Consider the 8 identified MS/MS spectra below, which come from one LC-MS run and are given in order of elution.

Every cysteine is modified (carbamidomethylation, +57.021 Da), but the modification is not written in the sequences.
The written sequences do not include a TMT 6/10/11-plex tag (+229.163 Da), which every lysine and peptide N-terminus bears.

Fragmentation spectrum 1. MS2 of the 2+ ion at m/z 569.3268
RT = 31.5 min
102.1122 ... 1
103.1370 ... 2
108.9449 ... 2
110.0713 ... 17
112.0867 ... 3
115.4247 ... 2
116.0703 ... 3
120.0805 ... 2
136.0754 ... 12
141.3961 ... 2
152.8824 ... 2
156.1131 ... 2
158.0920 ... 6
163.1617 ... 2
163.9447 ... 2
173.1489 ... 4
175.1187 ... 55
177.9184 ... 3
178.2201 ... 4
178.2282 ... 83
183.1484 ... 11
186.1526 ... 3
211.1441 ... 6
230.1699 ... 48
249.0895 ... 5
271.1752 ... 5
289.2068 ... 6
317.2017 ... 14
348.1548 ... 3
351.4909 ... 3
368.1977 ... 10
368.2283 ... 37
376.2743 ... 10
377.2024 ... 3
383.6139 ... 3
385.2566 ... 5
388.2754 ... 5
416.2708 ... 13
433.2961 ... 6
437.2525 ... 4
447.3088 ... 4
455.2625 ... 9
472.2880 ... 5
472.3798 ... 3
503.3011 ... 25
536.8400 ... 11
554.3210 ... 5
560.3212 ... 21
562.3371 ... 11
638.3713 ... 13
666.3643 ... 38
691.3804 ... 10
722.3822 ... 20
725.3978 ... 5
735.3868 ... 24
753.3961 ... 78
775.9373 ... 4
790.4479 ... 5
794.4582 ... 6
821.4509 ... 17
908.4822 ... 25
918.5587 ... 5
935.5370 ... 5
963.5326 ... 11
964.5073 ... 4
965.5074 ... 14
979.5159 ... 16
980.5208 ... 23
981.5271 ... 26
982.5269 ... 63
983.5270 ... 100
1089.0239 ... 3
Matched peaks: 112.0867 immonium R-NH3, 136.0754 immonium Y, 158.0920 y1-NH3, 175.1187 y1, 230.1699 cleaved tag, 271.1752 y2-NH3, 289.2068 a1, 317.2017 b1, 348.1548 internal YSP, 368.2283 y3-NH3, 385.2566 y3, 388.2754 a2, 416.2708 b2, 455.2625 y4-NH3, 472.2880 y4, 503.3011 b3, 560.3212 prec-H2O++, 638.3713 a4, 666.3643 b4, 722.3822 y6, 725.3978 a5, 735.3868 b5-H2O, 753.3961 b5, 821.4509 y7, 935.5370 a7, 963.5326 b7
Suggested sequence: SVSYSPLR (prob. 99%)
Modifications: only the fixed ones | Calculated mass: 1136.6393 Da | Intensity explained: 47% | Bonds covered: 6 of 7 | Precursor neutral mass: 1136.639 Da

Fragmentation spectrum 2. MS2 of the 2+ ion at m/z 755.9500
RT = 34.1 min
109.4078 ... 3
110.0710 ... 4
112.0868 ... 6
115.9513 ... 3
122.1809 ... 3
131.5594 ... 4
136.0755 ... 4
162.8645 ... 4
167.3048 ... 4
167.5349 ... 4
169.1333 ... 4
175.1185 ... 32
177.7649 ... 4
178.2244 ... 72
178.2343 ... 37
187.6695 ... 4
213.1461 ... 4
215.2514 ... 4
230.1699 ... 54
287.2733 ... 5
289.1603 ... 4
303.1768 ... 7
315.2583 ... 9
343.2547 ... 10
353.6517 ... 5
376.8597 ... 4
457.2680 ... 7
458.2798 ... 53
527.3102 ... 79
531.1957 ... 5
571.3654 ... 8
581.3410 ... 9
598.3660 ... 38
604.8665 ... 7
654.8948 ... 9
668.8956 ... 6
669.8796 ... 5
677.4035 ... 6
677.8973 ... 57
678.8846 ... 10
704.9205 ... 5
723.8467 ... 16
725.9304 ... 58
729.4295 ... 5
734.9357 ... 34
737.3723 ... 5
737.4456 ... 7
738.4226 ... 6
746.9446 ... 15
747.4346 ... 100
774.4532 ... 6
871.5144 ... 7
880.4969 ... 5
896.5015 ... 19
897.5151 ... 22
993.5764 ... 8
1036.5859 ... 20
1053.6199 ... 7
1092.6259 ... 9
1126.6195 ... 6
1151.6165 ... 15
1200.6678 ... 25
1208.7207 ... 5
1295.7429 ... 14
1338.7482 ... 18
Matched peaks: 112.0868 immonium R-NH3, 175.1185 y1, 230.1699 cleaved tag, 303.1768 y2, 315.2583 a1, 343.2547 b1, 457.2680 b6++, 458.2798 b2, 527.3102 y9++, 571.3654 b3, 581.3410 y5-NH3, 598.3660 y5, 604.8665 b9++, 668.8956 b10++, 737.4456 y6-NH3, 746.9446 prec-H2O++, 747.4346 prec-NH3++, 896.5015 b6-NH3, 1036.5859 y9-NH3, 1053.6199 y9, 1092.6259 b8-NH3, 1151.6165 y10-NH3, 1208.7207 b9
Suggested sequence: IDLGERPVVQR (prob. 98%)
Modifications: only the fixed ones | Calculated mass: 1509.8830 Da | Intensity explained: 51% | Bonds covered: 6 of 10 | Precursor neutral mass: 1509.885 Da

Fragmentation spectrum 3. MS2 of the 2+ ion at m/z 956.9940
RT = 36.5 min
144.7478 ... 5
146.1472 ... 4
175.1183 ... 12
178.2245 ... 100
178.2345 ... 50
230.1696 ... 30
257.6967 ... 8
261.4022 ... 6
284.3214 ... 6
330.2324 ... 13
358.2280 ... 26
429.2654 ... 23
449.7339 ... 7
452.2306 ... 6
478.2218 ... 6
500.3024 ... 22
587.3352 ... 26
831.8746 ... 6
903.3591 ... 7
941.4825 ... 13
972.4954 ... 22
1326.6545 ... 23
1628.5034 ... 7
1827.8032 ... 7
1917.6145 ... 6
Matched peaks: 175.1183 y1, 230.1696 cleaved tag, 330.2324 a1, 358.2280 b1, 429.2654 b2, 500.3024 b3, 587.3352 b4, 941.4825 b7, 972.4954 y8, 1326.6545 y11
Suggested sequence: QAASPQEPSELEELR (prob. 90%)
Modifications: only the fixed ones | Calculated mass: 1911.9741 Da | Intensity explained: 47% | Bonds covered: 6 of 14 | Precursor neutral mass: 1911.973 Da

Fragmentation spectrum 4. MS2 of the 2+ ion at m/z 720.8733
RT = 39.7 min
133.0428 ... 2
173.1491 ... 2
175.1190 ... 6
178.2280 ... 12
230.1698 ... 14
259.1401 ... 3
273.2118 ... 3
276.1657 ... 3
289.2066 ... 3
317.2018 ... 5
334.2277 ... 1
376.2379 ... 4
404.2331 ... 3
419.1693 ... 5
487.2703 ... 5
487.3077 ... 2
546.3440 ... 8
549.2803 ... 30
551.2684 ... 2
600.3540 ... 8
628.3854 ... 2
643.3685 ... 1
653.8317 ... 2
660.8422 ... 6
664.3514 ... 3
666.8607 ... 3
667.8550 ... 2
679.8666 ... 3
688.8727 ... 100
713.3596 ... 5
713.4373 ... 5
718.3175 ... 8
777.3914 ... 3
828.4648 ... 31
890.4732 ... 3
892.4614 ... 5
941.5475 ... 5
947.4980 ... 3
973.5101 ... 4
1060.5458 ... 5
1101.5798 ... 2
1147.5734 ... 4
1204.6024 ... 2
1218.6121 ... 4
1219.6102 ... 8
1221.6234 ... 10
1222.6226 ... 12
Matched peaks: 133.0428 immonium C(cam), 175.1190 y1, 230.1698 cleaved tag, 259.1401 y2-NH3, 276.1657 y2, 289.2066 a1, 317.2018 b1, 376.2379 a2, 404.2331 b2, 419.1693 y3-NH3, 487.2703 b3-CH4SO, 549.2803 y4, 551.2684 b3, 600.3540 b4-CH4SO, 664.3514 b4, 688.8727 prec-CH4SO++, 713.4373 b5-CH4SO, 777.3914 y6, 828.4648 b6-CH4SO, 890.4732 y7, 892.4614 b6, 941.5475 b7-CH4SO, 973.5101 y8-CH4SO, 1060.5458 y9-CH4SO, 1101.5798 b8-CH4SO, 1147.5734 b8-H2O
Suggested sequence: SSM[Oxidation]ILDICTR (prob. 99%)
Modifications: oxidation on M3 | Calculated mass: 1439.7315 Da | Intensity explained: 72% | Bonds covered: 7 of 9 | Precursor neutral mass: 1439.732 Da

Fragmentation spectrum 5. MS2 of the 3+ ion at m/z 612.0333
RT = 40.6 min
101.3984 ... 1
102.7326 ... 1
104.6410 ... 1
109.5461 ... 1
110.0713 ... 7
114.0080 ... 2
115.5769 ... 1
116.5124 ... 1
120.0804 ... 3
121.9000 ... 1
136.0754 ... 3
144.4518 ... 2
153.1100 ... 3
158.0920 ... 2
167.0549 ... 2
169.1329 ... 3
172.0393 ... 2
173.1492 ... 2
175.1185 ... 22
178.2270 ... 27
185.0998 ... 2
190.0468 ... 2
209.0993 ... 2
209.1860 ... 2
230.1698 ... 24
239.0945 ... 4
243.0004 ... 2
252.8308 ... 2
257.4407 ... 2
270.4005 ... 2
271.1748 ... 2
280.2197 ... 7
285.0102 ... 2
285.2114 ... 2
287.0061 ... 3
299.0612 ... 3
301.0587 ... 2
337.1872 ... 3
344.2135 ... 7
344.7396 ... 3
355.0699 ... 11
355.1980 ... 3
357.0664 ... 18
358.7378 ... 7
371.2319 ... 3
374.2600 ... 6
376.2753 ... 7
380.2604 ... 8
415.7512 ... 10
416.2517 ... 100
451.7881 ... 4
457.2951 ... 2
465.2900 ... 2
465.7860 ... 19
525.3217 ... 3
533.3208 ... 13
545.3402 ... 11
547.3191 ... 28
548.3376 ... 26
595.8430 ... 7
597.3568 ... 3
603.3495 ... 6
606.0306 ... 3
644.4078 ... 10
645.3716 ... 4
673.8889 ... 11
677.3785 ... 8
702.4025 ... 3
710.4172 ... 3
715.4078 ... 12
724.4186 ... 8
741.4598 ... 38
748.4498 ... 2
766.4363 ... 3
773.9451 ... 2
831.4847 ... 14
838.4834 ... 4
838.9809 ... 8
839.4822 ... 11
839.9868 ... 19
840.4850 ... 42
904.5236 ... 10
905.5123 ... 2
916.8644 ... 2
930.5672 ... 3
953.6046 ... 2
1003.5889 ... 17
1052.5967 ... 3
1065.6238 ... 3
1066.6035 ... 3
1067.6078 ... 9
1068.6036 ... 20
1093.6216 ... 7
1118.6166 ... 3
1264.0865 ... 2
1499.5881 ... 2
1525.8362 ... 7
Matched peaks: 136.0754 immonium Y, 158.0920 y1-NH3, 175.1185 y1, 230.1698 cleaved tag, 271.1748 y2-NH3, 355.1980 internal PVGT, 358.7378 b2++, 371.2319 y7++, 416.2517 b3++, 465.7860 b4++, 545.3402 y5, 547.3191 b5++, 595.8430 b6++, 606.0306 prec-H2O+++, 644.4078 y6, 645.3716 b7++, 673.8889 b8++, 715.4078 b9-H2O++, 724.4186 b9++, 741.4598 y7, 773.9451 b10++, 904.5236 y8, 930.5672 b4, 1003.5889 y9, 1093.6216 b5, 1118.6166 y10
Suggested sequence: KEDVYPVGTVLR (prob. 99%)
Modifications: only the fixed ones | Calculated mass: 1833.0766 Da | Intensity explained: 47% | Bonds covered: 10 of 11 | Precursor neutral mass: 1833.078 Da

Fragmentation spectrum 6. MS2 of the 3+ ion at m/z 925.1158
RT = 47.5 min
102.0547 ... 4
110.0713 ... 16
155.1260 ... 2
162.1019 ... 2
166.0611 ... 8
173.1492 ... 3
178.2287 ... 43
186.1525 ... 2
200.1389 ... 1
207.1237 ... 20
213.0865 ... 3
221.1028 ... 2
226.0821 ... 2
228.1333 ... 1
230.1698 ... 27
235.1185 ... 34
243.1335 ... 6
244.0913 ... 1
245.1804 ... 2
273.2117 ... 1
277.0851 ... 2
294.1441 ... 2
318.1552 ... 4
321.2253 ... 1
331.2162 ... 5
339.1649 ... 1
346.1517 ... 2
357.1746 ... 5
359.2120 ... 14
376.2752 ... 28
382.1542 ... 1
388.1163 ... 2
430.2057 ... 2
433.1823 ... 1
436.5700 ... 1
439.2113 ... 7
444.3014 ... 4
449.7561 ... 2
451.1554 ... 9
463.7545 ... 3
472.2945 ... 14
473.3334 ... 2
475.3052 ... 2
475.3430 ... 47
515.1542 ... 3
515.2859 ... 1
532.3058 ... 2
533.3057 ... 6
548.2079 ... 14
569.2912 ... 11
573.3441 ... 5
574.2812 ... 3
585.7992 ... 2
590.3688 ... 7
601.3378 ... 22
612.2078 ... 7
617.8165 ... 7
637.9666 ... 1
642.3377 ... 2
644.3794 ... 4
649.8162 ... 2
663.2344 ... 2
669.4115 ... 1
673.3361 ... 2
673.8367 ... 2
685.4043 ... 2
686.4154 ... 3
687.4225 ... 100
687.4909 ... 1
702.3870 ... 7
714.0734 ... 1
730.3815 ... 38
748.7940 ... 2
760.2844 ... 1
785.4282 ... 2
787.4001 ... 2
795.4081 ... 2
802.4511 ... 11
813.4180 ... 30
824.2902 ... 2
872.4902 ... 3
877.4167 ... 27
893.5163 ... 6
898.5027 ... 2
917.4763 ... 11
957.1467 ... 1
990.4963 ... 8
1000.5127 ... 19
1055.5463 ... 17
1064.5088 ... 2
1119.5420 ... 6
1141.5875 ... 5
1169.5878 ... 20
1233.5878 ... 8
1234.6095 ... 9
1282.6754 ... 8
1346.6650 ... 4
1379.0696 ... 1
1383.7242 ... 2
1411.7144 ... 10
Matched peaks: 102.0547 immonium E, 110.0713 immonium H, 200.1389 internal NL-CO, 207.1237 internal PH-CO, 213.0865 internal DP, 226.0821 internal EN-H2O, 228.1333 internal NL, 230.1698 cleaved tag, 235.1185 internal PH, 243.1335 internal LE, 244.0913 internal EN, 277.0851 internal EM[Oxidation], 331.2162 a1, 339.1649 internal IEN-H2O, 357.1746 internal IEN, 359.2120 b1, 376.2752 y1, 382.1542 internal PHM[Oxidation], 444.3014 a2, 472.2945 b2, 475.3430 y2, 515.1542 internal HM[Oxidation]DD, 573.3441 a3, 590.3688 y3, 601.3378 b3, 612.2078 internal PHM[Oxidation]DD, 617.8165 y9-CH4SO++, 649.8162 y9++, 669.4115 y4-H2O, 687.4225 y4, 702.3870 a4, 730.3815 b4, 785.4282 y5-NH3, 802.4511 y5, 813.4180 b5-CH4SO, 877.4167 b5, 917.4763 y6, 990.4963 b6, 1000.5127 y7-CH4SO, 1055.5463 b7-CH4SO, 1064.5088 y7, 1119.5420 b7, 1169.5878 b8-CH4SO, 1233.5878 b8, 1282.6754 b9-CH4SO, 1346.6650 b9, 1411.7144 b10-CH4SO
Suggested sequence: ELEEM[Oxidation]IENLEPHM[Oxidation]DDPDVK (prob. 99%)
Modifications: oxidation on M5 and oxidation on M13 | Calculated mass: 2772.3240 Da | Intensity explained: 76% | Bonds covered: 17 of 18 | Precursor neutral mass: 2772.326 Da

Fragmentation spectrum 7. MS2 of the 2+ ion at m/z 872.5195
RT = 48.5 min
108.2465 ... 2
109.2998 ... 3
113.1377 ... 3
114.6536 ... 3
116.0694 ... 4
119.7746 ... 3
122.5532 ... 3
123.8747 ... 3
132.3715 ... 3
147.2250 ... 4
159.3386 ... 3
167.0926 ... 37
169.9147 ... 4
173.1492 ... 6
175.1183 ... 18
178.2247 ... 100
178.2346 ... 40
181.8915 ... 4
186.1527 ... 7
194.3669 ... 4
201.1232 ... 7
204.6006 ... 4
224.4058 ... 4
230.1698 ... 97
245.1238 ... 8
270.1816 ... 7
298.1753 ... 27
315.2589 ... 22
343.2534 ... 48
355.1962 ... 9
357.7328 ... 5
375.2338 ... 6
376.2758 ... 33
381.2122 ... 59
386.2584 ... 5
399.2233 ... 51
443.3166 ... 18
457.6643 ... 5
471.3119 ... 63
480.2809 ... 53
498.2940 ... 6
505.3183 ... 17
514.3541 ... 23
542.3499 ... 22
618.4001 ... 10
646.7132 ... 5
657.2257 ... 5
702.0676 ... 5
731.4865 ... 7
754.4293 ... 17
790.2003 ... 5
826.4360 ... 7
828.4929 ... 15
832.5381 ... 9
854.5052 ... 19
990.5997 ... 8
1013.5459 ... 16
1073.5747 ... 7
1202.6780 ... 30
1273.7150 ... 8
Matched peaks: 230.1698 cleaved tag, 315.2589 a1, 343.2534 b1, 376.2758 y1, 443.3166 a2, 471.3119 b2, 505.3183 y2, 514.3541 a3, 542.3499 b3, 618.4001 y3, 731.4865 y4, 754.4293 b5, 832.5381 y5, 990.5997 y7, 1013.5459 b8, 1202.6780 y9, 1273.7150 y10
Suggested sequence: LQAPDSATLLEK (prob. 99%)
Modifications: only the fixed ones | Calculated mass: 1743.0184 Da | Intensity explained: 44% | Bonds covered: 9 of 11 | Precursor neutral mass: 1743.024 Da

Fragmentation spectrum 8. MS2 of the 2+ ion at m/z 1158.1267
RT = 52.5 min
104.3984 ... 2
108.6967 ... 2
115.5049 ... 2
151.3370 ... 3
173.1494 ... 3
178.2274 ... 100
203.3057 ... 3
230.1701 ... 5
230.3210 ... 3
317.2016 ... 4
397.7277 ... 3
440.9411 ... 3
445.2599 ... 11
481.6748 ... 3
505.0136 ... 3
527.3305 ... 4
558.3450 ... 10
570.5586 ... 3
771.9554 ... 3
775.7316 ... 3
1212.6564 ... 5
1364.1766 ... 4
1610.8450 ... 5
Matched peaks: 230.1701 cleaved tag, 317.2016 b1, 445.2599 b2, 527.3305 y5, 558.3450 b3, 1212.6564 y12, 1610.8450 y16
Suggested sequence: SQLFPATEPLSTSAEAPLAR (prob. 90%)
Modifications: only the fixed ones | Calculated mass: 2314.2372 Da | Intensity explained: 23% | Bonds covered: 6 of 19 | Precursor neutral mass: 2314.239 Da

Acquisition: The sample was taken from Rattus norvegicus. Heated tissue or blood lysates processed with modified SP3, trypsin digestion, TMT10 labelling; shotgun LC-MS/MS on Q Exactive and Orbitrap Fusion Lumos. The peptides come from proteins digested with trypsin. Fragmentation used: HCD.